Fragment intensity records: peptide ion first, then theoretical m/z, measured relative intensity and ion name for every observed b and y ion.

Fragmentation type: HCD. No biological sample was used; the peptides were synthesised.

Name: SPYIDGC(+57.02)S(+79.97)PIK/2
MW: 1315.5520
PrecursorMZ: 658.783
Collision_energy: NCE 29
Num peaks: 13
147.113 15 y1
185.092 44 b2
260.197 3 y2
348.155 70 b3
357.250 23 y3
461.239 14 b4
524.248 4 y4
576.266 14 b5
615.267 38 y10²⁺
741.300 40 y6
856.327 100 y7
969.411 61 y8
1132.474 49 y9

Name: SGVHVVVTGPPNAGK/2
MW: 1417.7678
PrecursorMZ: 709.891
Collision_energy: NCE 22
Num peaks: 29
147.113 4 y1
204.134 8 y2
244.129 2 b3
275.171 4 y3
381.188 45 b4
389.214 2 y4
480.257 92 b5
486.267 3 y5
572.809 2 b12²⁺
579.325 53 b6
583.320 39 y6
588.330 77 y12²⁺
608.328 6 b13²⁺
636.838 3 b14²⁺
637.864 11 y13²⁺
640.341 46 y7
666.375 2 y14²⁺
678.393 41 b7
741.389 49 y8
779.441 33 b8
836.462 26 b9
840.457 58 y9
933.515 3 b10
939.526 100 y10
1038.594 40 y11
1144.611 3 b12
1175.653 4 y12
1215.648 8 b13
1272.670 5 b14

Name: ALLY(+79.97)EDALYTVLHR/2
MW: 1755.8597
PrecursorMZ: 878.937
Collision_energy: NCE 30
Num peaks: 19
175.119 33 y1
185.128 63 b2
298.213 31 b3
312.178 31 y2
425.262 41 y3
524.330 25 y4
541.242 22 b4
625.378 61 y5
730.334 27 y11²⁺
785.312 10 b6
786.877 58 y12²⁺
788.441 100 y6
856.349 10 b7
901.525 47 y7
972.562 63 y8
1087.589 83 y9
1216.632 71 y10
1459.662 54 y11
1572.746 26 y12

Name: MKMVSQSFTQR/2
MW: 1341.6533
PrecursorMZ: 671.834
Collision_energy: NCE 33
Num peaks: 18
175.119 14 y1
260.143 36 b2
289.145 1 b5²⁺
303.178 3 y2
391.183 40 b3
404.225 6 y3
427.212 2 y7²⁺
490.252 10 b4
551.294 7 y4
577.284 2 b5
606.314 24 y10²⁺
638.326 23 y5
705.342 2 b6
766.384 17 y6
853.416 94 y7
952.485 63 y8
1083.525 100 y9
1211.620 6 y10